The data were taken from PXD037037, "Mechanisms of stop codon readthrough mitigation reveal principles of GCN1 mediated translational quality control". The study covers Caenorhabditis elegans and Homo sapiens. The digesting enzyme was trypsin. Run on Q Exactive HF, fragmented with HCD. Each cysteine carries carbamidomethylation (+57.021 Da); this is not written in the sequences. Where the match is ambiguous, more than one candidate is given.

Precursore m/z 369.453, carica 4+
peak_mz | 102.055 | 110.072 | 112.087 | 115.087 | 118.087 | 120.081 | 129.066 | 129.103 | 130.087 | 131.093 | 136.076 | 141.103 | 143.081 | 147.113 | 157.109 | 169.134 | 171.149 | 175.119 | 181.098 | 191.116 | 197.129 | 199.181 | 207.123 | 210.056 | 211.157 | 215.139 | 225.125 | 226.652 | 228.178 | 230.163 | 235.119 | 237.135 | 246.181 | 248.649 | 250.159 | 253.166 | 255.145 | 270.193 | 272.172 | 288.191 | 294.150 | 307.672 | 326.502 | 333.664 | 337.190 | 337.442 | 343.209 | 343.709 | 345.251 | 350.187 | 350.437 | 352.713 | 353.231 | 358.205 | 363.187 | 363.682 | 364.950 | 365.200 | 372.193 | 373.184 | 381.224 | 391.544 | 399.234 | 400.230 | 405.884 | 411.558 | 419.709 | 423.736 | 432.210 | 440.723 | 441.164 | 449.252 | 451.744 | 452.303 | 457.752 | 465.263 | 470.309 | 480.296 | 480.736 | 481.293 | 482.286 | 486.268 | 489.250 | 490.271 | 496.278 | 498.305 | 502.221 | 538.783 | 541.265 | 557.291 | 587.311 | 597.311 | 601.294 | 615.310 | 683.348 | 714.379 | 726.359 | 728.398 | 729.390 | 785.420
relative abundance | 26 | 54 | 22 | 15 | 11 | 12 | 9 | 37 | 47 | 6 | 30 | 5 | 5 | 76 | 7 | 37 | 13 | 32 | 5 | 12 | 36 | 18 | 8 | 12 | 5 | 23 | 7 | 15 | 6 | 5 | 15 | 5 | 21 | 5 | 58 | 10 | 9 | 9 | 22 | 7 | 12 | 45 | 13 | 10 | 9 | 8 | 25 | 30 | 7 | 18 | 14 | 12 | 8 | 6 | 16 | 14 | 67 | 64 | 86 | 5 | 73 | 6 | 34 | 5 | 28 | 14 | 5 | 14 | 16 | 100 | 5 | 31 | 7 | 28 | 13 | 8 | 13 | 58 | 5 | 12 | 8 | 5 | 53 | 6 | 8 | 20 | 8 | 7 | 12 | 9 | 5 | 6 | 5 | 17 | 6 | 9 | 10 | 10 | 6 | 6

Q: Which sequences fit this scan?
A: EIRVPHEDRAPR (confidence 0.99)

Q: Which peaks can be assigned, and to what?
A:
- y1, 175.119
- y2, 272.172
- y3, 343.209
- y4++, 250.159
- y5++, 307.672
- y6++, 372.193
- y7++, 440.723
- y7+++, 294.150
- y8++, 489.250
- y8+++, 326.502
- y9++, 538.783
- y10+++, 411.558
- y11+++, 449.252
- y11++++, 337.190
- b3, 399.234
- b4, 498.305
- y1-H2O, 157.109
- y2-NH3, 255.145
- y4-NH3, 482.286
- y5-NH3, 597.311
- y6-NH3, 726.359
- y6-H2O++, 363.187
- y6-NH3++, 363.682
- y7-NH3++, 432.210
- y8-NH3++, 480.736
- b2-H2O, 225.125
- b3-H2O, 381.224
- b3-H2O++, 191.116
- b4-H2O, 480.296
- a1, 102.055
- a2, 215.139
- a4, 470.309
- parent-H2O++++, 364.950
- parent-NH3++++, 365.200
- int. VP-CO, 169.134
- int. VP, 197.129
- int. PH-CO, 207.123
- int. PH, 235.119
- int. IR, 270.193
- int. RVP, 353.231
- Imm-H, 110.072
- Imm-R-NH3, 112.087
- y11++++ iso1, 337.442